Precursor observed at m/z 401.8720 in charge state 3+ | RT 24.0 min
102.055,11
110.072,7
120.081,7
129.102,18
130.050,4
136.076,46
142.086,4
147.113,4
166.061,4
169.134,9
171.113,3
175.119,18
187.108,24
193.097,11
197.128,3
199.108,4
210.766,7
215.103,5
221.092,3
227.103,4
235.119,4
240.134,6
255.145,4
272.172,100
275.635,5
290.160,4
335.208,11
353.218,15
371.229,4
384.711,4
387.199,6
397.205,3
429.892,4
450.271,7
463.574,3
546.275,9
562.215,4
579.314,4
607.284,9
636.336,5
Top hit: EKLPEGYDPR, 99%
PTMs: none | Chemical formula: C53H82N14O18 | Theoretical neutral mass: 1202.5932 Da | Share of listed intensity explained: 67% | Bond coverage: 6 of 9 | Species: Bacillus subtilis | Observed mass: 1202.594 Da | Stretches of unproven order: E1-L3, P4-E5
Matched peaks: 175.119 y(1), 272.172 y(2), 387.199 y(3), 275.635 y(4)(2+), 607.284 y(5), 371.229 b(3), 255.145 y(2)-NH3, 240.134 b(2)-H2O, 353.218 b(3)-H2O, 450.271 b(4)-H2O, 579.314 b(5)-H2O, 290.160 b(5)-H2O(2+), 636.336 b(6)-H2O, 102.055 a(1), 193.097 internal GY-CO, 199.108 internal PE-CO, 221.092 internal GY, 227.103 internal PE, 397.205 internal LPEG, 562.215 internal PEGYD, 136.076 immonium Y

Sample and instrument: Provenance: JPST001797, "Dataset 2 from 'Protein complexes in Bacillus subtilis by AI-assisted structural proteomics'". organism=Bacillus subtilis subsp. subtilis str. 168. The protease used was trypsin. The peptides were measured on Q Exactive HF.